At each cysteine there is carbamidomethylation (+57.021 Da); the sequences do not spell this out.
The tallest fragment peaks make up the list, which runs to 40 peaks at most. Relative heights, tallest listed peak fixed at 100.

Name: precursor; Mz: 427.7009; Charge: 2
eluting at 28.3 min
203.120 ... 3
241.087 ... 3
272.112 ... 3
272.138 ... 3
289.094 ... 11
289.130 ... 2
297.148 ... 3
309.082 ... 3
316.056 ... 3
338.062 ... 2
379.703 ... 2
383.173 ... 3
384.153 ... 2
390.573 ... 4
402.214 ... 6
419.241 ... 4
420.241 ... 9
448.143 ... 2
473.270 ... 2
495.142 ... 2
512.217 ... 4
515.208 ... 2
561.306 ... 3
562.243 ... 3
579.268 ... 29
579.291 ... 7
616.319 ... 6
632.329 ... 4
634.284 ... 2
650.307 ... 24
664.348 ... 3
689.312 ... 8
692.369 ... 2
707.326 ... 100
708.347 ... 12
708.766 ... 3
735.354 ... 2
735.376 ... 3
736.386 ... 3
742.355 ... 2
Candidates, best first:
* FGACLMR (high, 90%)
Modifications: only the fixed ones
Chemical formula: C36H59N11O9S2
Mass error: -7.7 ppm
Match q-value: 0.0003
Observed mass: 853.387 Da
Residues the ladder does not order: L5-R7
Assigned peaks: y2-NH3 = 289.130; y3-NH3 = 402.214; y3 = 419.241; y4-NH3 = 562.243; y4 = 579.268; y5 = 650.307; y6 = 707.326

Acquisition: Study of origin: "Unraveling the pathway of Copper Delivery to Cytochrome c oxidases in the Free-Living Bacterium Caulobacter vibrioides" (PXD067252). Taxonomy: Caulobacter vibrioides NA1000. Digest: trypsin. Analysis was carried out on timsTOF Pro.